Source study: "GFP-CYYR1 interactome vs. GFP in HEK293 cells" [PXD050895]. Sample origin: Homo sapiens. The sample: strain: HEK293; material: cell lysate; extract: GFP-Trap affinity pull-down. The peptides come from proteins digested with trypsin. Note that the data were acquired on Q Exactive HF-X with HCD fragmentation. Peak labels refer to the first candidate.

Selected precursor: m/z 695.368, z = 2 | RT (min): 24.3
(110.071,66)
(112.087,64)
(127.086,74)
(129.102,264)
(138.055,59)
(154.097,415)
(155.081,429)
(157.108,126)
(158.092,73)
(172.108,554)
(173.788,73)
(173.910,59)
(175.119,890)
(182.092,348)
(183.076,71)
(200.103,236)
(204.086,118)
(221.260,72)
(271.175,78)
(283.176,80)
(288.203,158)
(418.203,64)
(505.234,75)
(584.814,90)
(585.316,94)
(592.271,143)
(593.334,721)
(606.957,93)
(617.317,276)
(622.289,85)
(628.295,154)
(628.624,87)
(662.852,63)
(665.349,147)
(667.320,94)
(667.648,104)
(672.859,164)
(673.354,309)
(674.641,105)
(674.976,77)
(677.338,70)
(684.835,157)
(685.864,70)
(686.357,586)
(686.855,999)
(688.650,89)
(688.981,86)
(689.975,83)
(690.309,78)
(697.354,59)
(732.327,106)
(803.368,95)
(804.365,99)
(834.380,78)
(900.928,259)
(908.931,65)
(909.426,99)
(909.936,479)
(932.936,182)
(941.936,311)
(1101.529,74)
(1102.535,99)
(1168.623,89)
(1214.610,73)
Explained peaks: 175.119: y1 +R, 288.203: y2 +L, 677.338: y5 +EME, 617.317: y10(2+), 1102.535: b9, 157.108: y1-H2O, 158.092: y1-NH3, 271.175: y2-NH3, 686.357: prec-H2O(2+), 686.855: prec-NH3(2+), 112.087: imm(R-NH3)
Ranking:
1) RATVEREMELR (90%)
Elemental formula: C56H100N20O19S
Share of listed intensity explained: 29%
Precursor neutral mass: 1388.721 Da